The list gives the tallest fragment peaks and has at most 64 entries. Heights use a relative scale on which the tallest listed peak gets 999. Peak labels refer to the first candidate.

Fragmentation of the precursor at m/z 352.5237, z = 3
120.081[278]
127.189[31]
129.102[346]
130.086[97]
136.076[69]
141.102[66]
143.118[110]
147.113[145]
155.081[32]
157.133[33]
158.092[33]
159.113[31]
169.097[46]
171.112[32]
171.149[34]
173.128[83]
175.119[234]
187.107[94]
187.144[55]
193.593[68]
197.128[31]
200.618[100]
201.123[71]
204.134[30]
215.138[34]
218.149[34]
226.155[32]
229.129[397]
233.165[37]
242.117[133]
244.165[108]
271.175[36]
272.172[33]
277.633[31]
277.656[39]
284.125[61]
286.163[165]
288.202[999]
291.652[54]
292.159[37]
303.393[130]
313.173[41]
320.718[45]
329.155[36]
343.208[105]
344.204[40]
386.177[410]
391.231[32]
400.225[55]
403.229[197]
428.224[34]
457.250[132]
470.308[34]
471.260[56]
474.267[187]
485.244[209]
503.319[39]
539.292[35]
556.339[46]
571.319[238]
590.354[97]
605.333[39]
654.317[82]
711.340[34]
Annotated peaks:
175.119	y1
288.202	y2
403.229	y3
474.267	y4
571.319	y5
286.163	y5^2+
471.260	y8^2+
386.177	b4
193.593	b4^2+
485.244	b5
291.652	b6^2+
158.092	y1-17
271.175	y2-17
457.250	a5
141.102	internal PA-28
169.097	internal PA
197.128	internal VP
284.125	internal PAD
329.155	internal GDR
428.224	internal GDRV
Best match: GGDRVPADIR (confidence 0.99)
Modifications: none
Formula: C43H74N16O15
Theoretical neutral mass: 1054.5520 Da
Error: -2.5 ppm
Intensity explained: 49%
Bond coverage: 7 of 9
Organism: Stylophora pistillata
Observed mass: 1054.549 Da
Order not shown by the fragments: D3-R4

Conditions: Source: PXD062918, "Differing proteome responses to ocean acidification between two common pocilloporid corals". Sample origin: Stylophora pistillata. The study asks how two pocilloporid corals, Stylophora pistillata and Pocillopora damicornis, adjust their proteomes to ocean acidification. Colonies were kept for about two months in seawater at control (~480 ppm), moderate (~940 ppm) or high (~2800 ppm) pCO2, and whole-body tissue was analysed by label-free quantitative proteomics with three or more replicates per species and treatment. Cleaved with trypsin. Acquired with HCD fragmentation.